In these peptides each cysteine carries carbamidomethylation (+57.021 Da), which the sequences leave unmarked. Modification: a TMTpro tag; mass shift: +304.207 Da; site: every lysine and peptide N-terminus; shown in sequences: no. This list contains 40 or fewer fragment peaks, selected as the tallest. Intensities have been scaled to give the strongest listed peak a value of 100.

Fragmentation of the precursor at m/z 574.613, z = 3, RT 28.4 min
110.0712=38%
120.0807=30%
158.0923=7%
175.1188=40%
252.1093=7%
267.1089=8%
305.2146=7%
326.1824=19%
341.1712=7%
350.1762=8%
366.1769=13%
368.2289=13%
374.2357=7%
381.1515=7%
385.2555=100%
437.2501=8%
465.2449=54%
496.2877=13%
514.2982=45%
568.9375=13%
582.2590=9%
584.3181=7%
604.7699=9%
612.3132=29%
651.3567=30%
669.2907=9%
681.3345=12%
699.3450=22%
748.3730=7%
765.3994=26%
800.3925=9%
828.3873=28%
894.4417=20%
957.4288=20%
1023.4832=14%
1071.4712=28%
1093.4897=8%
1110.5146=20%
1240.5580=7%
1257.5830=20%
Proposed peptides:
1) CFSEENHEPLR - 0.99
PTMs: only the fixed ones
Elemental formula: C67[13C]7H113N19[15N]2O24S
Theoretical neutral mass: 1720.8164 Da
Explained intensity: 94%
Backbone bonds with an ion: 9 of 10
Source protein: Vacuolar protein sorting-associated protein 35 (Vps35, Q9EQH3)
Location: 640-650
Organism: Mus musculus
Identified fragments:
immonium H	110.07
immonium F	120.08
y1-NH3	158.09
y1	175.12
int NH	252.11
int HE	267.11
tag ion	305.21
y5++	326.18
y3-NH3	368.23
int ENH	381.15
y3	385.26
a1	437.25
b1	465.24
y4-H2O	496.29
y4	514.30
p-NH3+++	568.94
a2	584.32
b7++	604.77
b2	612.31
y5	651.36
b8++	669.29
b3-H2O	681.33
b3	699.35
y6-NH3	748.37
y6	765.40
a4	800.39
b4	828.39
y7	894.44
b5	957.43
y8	1023.48
b6	1071.47
y9-NH3	1093.49
y9	1110.51
y10-NH3	1240.56
y10	1257.58

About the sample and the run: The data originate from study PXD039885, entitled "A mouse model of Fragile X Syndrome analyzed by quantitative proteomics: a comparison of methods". Derived from Mus musculus. Digestion protease: trypsin. How were the spectra acquired? On Orbitrap Eclipse, using HCD.